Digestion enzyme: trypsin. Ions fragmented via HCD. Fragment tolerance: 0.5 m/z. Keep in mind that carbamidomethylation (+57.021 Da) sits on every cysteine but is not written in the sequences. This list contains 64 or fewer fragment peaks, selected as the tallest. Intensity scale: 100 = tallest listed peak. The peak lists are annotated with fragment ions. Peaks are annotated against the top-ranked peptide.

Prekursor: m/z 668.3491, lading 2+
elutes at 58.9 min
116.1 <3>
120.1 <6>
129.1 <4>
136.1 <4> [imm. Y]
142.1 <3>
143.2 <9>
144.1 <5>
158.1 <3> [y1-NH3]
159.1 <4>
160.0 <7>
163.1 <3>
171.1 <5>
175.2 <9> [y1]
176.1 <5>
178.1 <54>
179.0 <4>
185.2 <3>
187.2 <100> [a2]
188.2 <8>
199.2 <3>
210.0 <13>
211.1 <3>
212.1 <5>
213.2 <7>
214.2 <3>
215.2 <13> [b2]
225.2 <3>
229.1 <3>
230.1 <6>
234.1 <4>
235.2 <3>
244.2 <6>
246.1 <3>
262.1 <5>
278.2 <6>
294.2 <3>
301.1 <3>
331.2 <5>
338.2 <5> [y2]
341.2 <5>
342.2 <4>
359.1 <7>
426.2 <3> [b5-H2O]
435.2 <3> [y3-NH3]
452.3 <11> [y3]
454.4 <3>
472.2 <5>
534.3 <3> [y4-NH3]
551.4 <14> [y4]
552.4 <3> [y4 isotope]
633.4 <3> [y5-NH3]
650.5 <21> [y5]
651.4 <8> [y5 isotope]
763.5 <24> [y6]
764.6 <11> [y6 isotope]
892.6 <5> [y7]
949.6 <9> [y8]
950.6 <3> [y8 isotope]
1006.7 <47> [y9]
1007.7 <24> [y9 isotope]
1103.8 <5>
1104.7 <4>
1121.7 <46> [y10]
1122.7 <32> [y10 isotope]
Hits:
#1 TLDGGELVVNYR, firm, 99%
Elemental formula: C58H94N16O20 | Theoretical neutral mass: 1334.6830 Da | Share of listed intensity explained: 63% | Backbone bonds with an ion: 10 of 11 | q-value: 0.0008 | Specificity: one end was not made by the enzyme | Order not shown by the fragments: T1-L2